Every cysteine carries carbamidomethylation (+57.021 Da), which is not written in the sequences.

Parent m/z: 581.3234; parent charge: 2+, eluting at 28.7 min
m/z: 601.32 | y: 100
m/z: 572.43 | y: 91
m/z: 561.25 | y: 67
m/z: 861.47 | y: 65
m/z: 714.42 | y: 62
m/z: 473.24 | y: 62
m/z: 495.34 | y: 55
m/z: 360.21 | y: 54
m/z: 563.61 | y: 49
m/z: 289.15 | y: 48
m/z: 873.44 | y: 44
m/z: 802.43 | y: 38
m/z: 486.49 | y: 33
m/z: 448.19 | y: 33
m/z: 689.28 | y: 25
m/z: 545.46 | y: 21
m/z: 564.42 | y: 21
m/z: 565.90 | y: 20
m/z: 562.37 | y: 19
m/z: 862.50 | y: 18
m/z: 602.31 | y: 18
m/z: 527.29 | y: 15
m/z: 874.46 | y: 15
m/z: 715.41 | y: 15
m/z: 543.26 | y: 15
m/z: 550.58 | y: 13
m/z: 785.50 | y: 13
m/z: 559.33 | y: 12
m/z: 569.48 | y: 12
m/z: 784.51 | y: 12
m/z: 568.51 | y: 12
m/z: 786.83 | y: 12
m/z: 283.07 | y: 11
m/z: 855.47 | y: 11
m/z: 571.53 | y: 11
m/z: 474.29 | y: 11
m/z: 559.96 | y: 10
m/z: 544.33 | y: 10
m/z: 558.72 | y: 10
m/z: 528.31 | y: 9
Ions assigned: y(5) (601.32), precursor-H2O²⁺ (572.43), b(5) (561.25), y(7) (861.47), y(6) (714.42), y(4) (473.24), y(8)²⁺ (495.34), y(3) (360.21), y(2) (289.15), b(8) (873.44), b(7) (802.43), b(4) (448.19), b(6) (689.28), b(5) isotope (562.37), y(7) isotope (862.50), y(5) isotope (602.31), b(8) isotope (874.46), y(6) isotope (715.41), b(5)-H2O (543.26), b(3)-H2O (283.07), b(8)-H2O (855.47), y(4) isotope (474.29)
Sequences that fit:
  ATQFIQLANR (0.99)
Modified residues: none; Precursor mass error: +1.8 ppm; Intensity explained: 75%; Backbone bonds with an ion: 7 of 9; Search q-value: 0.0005; Taxon: Mycobacterium tuberculosis; Measured neutral mass: 1160.632 Da; Stretches of unproven order: A1-T2, N9-R10

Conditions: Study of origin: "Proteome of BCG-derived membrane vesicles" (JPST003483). The sample originates from Mycobacterium tuberculosis variant bovis BCG. The proteomes of membrane vesicles (extracellular vesicles) from Mycobacterium bovis BCG were compared between two culture conditions: static culture in Sauton's medium, used for vaccine production, and planktonic culture in Mueller-Hinton II broth. Two samples came from each condition. Recorded for this sample: strain: BCG; material: membrane vesicles; extract: SDS-PAGE in-gel tryptic digest. The protease here was trypsin. Instrument used: LTQ Orbitrap Velos Pro. MS2 resolution: low (0.5 m/z tolerance).